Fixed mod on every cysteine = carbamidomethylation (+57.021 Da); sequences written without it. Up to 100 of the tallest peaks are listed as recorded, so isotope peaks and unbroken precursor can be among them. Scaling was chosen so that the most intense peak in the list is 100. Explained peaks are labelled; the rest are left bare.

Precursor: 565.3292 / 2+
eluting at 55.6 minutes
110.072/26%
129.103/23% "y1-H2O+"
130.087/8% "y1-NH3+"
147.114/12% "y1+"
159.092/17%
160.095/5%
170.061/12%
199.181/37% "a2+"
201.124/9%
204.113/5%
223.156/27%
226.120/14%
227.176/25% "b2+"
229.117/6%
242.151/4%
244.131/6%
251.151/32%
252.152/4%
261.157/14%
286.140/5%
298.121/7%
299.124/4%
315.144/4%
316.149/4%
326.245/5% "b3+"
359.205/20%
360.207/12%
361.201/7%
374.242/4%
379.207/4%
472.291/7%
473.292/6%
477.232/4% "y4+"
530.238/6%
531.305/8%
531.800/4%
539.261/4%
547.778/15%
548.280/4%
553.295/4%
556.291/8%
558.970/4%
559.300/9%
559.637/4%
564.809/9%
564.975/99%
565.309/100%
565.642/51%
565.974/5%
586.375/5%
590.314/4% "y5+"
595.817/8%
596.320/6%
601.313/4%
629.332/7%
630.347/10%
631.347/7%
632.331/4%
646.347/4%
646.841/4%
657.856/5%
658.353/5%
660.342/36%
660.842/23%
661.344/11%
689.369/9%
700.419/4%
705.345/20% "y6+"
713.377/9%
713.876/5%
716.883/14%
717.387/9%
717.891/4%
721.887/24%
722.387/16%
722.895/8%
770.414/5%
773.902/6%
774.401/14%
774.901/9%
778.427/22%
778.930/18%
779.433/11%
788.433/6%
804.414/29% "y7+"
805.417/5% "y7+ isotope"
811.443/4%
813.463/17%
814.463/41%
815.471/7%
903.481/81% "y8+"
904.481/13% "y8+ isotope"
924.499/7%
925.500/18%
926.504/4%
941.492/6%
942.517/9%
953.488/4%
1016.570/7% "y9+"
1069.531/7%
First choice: IIVVDINSEK
Chance of being right: 99%
Molecular formula: C50H88N12O17
Backbone bonds with an ion: 7 of 9
Measured neutral mass: 1128.644 Da
Order not shown by the fragments: N7-E9
Probably mixed in: WQNNLLPSR/2 at m/z 564.30, with b2+ 315.144, y3+ 359.205, y4+ 472.291, y7+ 813.463, b8+ 953.488

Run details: Protease for the digest: trypsin. Which instrument and fragmentation? Orbitrap Fusion Lumos and HCD.